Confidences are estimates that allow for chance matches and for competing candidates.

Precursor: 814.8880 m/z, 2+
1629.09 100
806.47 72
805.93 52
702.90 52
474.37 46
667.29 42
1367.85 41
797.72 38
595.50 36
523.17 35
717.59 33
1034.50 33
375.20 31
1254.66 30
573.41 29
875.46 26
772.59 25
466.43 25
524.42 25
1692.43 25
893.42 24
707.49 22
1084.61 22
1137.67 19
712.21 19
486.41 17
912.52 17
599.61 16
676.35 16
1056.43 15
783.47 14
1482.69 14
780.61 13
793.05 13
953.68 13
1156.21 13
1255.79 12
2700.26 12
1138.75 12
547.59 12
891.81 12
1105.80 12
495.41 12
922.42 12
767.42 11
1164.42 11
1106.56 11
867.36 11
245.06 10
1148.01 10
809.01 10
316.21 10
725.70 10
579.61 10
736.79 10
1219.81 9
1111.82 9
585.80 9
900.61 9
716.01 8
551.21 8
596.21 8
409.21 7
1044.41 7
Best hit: (-17.03)-QIANNAGMEGSVVIDK
Reliability: very high, 99%
Runners-up: none in contention
Elemental formula: C68H113N19O25S
Precursor mass error: -16.0 ppm
Explained intensity: 43%
Backbone bonds with an ion: 12 of 15
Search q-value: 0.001
Observed mass: 1627.761 Da
Order not shown by the fragments: Q1-I2, G7-M8, G10-S11
Labelled peaks: 245.06 y2-NH3+; 375.20 y3+; 474.37 y4+; 524.42 b5+; 573.41 y5+; 595.50 b6+; 667.29 y13++; 702.90 y14++; 717.59 y7+; 783.47 b8+; 805.93 parent-H2O++; 912.52 b9+; 1034.50 y10+; 1056.43 b11+; 1105.80 y11+; 1137.67 b12-H2O+; 1138.75 b12-H2O+ isotope; 1219.81 y12+; 1254.66 b13+; 1255.79 b13+ isotope; 1367.85 b14+; 1482.69 b15+

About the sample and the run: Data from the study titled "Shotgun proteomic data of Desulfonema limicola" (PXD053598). The sample was sourced from Desulfonema limicola str. Jadebusen. The sample: strain: Jadebusen; material: cells; extract: whole-cell urea/thiourea lysate, tryptic in-solution digest (shotgun). The enzyme used for digestion was trypsin. Measured on Bruker Daltonics amaZon series. Low-resolution MS/MS; allow 0.5 m/z on fragment masses.